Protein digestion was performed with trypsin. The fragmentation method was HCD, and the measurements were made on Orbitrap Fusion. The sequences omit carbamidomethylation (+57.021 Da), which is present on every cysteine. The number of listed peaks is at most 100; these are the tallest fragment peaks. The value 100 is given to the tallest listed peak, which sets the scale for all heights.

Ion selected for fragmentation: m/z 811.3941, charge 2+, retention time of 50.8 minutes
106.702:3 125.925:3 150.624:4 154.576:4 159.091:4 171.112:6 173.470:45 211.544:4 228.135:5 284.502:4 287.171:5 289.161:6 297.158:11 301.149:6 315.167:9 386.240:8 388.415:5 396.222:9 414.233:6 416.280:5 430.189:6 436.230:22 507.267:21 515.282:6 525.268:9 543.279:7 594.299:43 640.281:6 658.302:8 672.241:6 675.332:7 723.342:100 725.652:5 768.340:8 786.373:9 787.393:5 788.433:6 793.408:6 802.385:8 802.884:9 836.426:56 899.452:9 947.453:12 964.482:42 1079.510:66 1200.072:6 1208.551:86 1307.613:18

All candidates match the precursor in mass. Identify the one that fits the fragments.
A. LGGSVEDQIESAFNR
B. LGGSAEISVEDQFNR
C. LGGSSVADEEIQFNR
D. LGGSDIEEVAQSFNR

Best fit: A
Matched b and y ions: 18 for A, 6 for B, 6 for C and 9 for D.

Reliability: 0.99
Labelled peaks: y6 at 723.342; y10 at 1208.551; y9 at 1079.510; y7 at 836.426; y5 at 594.299; y8 at 964.482; y3 at 436.230; y4 at 507.267; y11 at 1307.613; y8-NH3 at 947.453; b4-H2O at 297.158; b4 at 315.167; prec-NH3^2 at 802.884; b6-H2O at 525.268; b8 at 786.373; b5-H2O at 396.222; b9 at 899.452; b7 at 658.302; a5 at 386.240; b8-H2O at 768.340; prec-H2O^2 at 802.385; b6 at 543.279; b5 at 414.233; b2 at 171.112; y2 at 289.161; internal-GGSV at 301.149; a6 at 515.282; b3 at 228.135; a4 at 287.171